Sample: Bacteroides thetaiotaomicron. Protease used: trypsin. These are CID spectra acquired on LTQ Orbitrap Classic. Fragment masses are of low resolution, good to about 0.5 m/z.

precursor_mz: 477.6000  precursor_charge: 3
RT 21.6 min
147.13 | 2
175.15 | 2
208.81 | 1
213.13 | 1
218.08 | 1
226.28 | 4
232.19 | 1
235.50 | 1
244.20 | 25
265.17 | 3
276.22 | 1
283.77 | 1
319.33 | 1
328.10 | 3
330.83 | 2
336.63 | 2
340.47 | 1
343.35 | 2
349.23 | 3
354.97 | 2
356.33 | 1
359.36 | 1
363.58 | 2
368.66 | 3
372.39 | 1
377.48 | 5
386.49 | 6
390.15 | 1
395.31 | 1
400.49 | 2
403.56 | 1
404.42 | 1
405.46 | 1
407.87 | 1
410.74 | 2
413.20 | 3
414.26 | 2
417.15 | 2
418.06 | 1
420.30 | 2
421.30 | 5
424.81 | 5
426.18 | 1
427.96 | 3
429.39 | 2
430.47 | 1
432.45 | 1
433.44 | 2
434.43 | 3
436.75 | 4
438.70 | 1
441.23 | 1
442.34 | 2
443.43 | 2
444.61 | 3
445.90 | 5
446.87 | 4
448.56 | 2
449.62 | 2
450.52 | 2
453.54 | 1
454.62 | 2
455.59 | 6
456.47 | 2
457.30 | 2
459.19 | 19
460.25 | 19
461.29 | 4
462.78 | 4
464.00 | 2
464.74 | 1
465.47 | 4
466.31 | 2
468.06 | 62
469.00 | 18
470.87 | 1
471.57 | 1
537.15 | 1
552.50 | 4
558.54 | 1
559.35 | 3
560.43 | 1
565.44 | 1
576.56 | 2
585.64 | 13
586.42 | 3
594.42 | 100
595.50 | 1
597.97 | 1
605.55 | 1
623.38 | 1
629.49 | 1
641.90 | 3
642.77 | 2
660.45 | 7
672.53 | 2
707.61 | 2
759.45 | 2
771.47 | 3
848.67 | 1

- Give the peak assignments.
    244.20 y2
  559.35 y5
  560.43 y5 13C
  585.64 b11-H2O++
  594.42 b11++
  660.45 y6
  672.53 b6
  759.45 y7
  771.47 b7

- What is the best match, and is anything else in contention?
  KKENTAVTSIDPK
Probability correct: 99%